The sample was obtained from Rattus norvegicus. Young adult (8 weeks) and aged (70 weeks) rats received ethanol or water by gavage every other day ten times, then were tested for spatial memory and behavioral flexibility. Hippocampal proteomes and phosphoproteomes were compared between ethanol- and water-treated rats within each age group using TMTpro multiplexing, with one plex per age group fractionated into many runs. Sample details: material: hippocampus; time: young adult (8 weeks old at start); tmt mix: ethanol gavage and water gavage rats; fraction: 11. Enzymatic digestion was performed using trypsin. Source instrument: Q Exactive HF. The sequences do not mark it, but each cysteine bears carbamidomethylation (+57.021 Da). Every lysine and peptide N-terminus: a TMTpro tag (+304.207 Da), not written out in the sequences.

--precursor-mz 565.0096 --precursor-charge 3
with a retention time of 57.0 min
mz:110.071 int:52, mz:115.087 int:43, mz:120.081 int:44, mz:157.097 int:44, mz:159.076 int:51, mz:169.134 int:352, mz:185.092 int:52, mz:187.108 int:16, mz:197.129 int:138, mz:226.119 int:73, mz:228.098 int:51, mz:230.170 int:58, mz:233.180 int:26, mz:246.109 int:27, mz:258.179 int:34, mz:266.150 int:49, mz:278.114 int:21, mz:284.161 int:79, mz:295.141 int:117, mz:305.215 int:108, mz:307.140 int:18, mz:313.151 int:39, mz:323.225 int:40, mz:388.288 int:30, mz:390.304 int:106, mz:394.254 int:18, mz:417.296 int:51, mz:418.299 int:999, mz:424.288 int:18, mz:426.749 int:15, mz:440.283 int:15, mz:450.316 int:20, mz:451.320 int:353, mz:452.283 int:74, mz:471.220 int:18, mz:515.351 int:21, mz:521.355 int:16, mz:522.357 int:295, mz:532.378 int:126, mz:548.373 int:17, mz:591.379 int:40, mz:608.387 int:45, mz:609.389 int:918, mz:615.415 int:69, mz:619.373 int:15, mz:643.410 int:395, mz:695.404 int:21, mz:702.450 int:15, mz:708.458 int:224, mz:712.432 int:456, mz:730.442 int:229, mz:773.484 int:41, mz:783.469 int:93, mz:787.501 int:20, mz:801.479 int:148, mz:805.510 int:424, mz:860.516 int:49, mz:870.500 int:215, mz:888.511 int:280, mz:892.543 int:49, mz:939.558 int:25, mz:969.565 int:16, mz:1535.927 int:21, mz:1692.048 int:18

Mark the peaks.
157.097 int SP-CO, 159.076 int SA, 169.134 int PV-CO, 185.092 int SP, 187.108 int VS, 197.129 int PV, 226.119 int PQ, 228.098 int SAS-H2O, 246.109 int SAS, 266.150 int SPV-H2O, 284.161 int SPV, 295.141 int PQS-H2O, 305.215 intact tag, 313.151 int PQS, 390.304 a1, 394.254 y5-H2O^2+, 418.299 b1, 451.320 y1, 471.220 int PQSAS, 515.351 b2, 522.357 y2, 591.379 y3-H2O, 609.389 y3, 615.415 a3, 643.410 b3, 702.450 a4, 708.458 y4, 712.432 b4-H2O, 730.442 b4, 773.484 a5, 783.469 b5-H2O, 787.501 y5-H2O, 801.479 b5, 805.510 y5, 860.516 a6, 870.500 b6-H2O, 888.511 b6, 892.543 y6

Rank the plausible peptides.
LPQSASPVSAK (near certain, 99%)

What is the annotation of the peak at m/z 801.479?
Ion b5 is the peak at m/z 801.479: the first 5 residues (LPQSA), charge 1+.

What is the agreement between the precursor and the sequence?
Against the calculated m/z of 565.0095, the error is +0.2 ppm.

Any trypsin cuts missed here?
The peptide contains none.